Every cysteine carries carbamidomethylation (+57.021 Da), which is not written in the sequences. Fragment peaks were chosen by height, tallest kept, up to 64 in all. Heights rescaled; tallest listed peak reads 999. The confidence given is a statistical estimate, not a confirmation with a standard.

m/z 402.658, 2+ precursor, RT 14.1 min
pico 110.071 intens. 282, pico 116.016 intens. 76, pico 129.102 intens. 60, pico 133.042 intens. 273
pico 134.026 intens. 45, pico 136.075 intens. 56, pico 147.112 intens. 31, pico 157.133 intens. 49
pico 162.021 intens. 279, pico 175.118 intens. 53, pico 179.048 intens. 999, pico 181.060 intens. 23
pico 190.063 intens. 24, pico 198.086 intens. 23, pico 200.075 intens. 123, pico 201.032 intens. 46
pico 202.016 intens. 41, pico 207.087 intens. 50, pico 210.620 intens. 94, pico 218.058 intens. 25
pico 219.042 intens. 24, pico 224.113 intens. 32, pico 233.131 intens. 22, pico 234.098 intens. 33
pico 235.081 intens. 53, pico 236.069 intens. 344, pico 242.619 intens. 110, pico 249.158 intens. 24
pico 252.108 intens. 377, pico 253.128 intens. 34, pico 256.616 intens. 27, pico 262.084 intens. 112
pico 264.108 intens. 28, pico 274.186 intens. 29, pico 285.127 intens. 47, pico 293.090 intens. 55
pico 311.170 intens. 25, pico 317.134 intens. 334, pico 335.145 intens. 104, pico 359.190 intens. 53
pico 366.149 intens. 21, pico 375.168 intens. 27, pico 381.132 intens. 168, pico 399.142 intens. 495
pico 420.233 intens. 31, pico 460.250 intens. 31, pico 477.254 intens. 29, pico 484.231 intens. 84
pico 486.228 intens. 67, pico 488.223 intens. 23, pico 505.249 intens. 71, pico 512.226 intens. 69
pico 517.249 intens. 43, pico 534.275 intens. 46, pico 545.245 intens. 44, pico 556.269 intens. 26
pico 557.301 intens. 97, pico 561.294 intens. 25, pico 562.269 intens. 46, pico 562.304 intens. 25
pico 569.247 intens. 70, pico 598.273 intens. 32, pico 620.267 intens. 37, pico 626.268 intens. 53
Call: HNM(ox)LGGC, probability 0.95
PTMs: oxidation on M3 | Intensity explained: 63% | Bond coverage: 5 of 6 | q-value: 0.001 | Taxon: Schistosoma japonicum | Cleavage: one end was not made by the enzyme | Residues the ladder does not order: H1-N2
Ion assignments:
pico 110.071 intens. 282 "imm H", pico 116.016 intens. 76 "?", pico 129.102 intens. 60 "?", pico 133.042 intens. 273 "imm C(cam)"
pico 134.026 intens. 45 "?", pico 136.075 intens. 56 "?", pico 147.112 intens. 31 "?", pico 157.133 intens. 49 "?"
pico 162.021 intens. 279 "?", pico 175.118 intens. 53 "?", pico 179.048 intens. 999 "y1", pico 181.060 intens. 23 "?"
pico 190.063 intens. 24 "?", pico 198.086 intens. 23 "?", pico 200.075 intens. 123 "?", pico 201.032 intens. 46 "?"
pico 202.016 intens. 41 "?", pico 207.087 intens. 50 "?", pico 210.620 intens. 94 "?", pico 218.058 intens. 25 "y2-H2O"
pico 219.042 intens. 24 "?", pico 224.113 intens. 32 "a2", pico 233.131 intens. 22 "?", pico 234.098 intens. 33 "b2-H2O"
pico 235.081 intens. 53 "b2-NH3", pico 236.069 intens. 344 "y2", pico 242.619 intens. 110 "?", pico 249.158 intens. 24 "?"
pico 252.108 intens. 377 "b2", pico 253.128 intens. 34 "?", pico 256.616 intens. 27 "b4++", pico 262.084 intens. 112 "internal NM(ox)"
pico 264.108 intens. 28 "?", pico 274.186 intens. 29 "?", pico 285.127 intens. 47 "b5++", pico 293.090 intens. 55 "y3"
pico 311.170 intens. 25 "?", pico 317.134 intens. 334 "?", pico 335.145 intens. 104 "b3-CH4SO", pico 359.190 intens. 53 "?"
pico 366.149 intens. 21 "?", pico 375.168 intens. 27 "internal NM(ox)L", pico 381.132 intens. 168 "b3-H2O", pico 399.142 intens. 495 "b3"
pico 420.233 intens. 31 "?", pico 460.250 intens. 31 "?", pico 477.254 intens. 29 "?", pico 484.231 intens. 84 "a4"
pico 486.228 intens. 67 "?", pico 488.223 intens. 23 "?", pico 505.249 intens. 71 "b5-CH4SO", pico 512.226 intens. 69 "b4"
pico 517.249 intens. 43 "?", pico 534.275 intens. 46 "?", pico 545.245 intens. 44 "?", pico 556.269 intens. 26 "?"
pico 557.301 intens. 97 "?", pico 561.294 intens. 25 "?", pico 562.269 intens. 46 "b6-CH4SO", pico 562.304 intens. 25 "?"
pico 569.247 intens. 70 "b5", pico 598.273 intens. 32 "a6", pico 620.267 intens. 37 "?", pico 626.268 intens. 53 "b6"

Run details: The sample is from Mus musculus. Experimental condition: material: neutrophils; treatment: fMLP; bait GST-Rac1-G15A; extract: GST-Rac1-G15A pull-down, high-pH reversed-phase fractions. Peptides were generated by digestion with trypsin. Instrument = Orbitrap Fusion Lumos; fragmentation = HCD.